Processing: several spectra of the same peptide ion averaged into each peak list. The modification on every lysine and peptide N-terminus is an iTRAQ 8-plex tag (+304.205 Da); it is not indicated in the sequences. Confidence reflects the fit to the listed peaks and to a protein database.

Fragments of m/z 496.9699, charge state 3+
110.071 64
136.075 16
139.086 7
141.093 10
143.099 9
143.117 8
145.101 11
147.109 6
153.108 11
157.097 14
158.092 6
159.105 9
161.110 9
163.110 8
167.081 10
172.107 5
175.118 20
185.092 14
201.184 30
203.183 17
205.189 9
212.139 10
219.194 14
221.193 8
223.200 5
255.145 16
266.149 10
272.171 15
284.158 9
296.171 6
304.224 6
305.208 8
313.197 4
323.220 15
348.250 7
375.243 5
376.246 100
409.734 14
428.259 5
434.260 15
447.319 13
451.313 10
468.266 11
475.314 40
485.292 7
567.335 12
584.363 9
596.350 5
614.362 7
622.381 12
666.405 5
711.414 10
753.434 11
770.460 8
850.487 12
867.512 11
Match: AVFPSVVGRPR
Conf.: 99%
Mods: only the fixed ones; Chemical formula: C61[13C]7H113N20[15N]O16; Intensity explained: 54%; Bond coverage: 8 of 10; Stretches of unproven order: S5-V6, G8-R9
What each peak is:
| m/z | ion |
|---|---|
| 175.118 | y1 |
| 272.171 | y2 |
| 485.292 | y4 |
| 584.363 | y5 |
| 770.460 | y7 |
| 867.512 | y8 |
| 434.260 | y8++ |
| 376.246 | b1 |
| 475.314 | b2 |
| 622.381 | b3 |
| 158.092 | y1-NH3 |
| 255.145 | y2-NH3 |
| 468.266 | y4-NH3 |
| 567.335 | y5-NH3 |
| 666.405 | y6-NH3 |
| 753.434 | y7-NH3 |
| 850.487 | y8-NH3 |
| 348.250 | a1 |
| 447.319 | a2 |
| 157.097 | int(VG) |
| 167.081 | int(PS-H2O) |
| 185.092 | int(PS) |
| 266.149 | int(PSV-H2O) |
| 284.158 | int(PSV) |
| 313.197 | int(VGR) |
| 596.350 | int(PSVVGR) |
| 305.208 | whole tag |

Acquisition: The analysed material came from Arabidopsis thaliana. Dissociation method: HCD.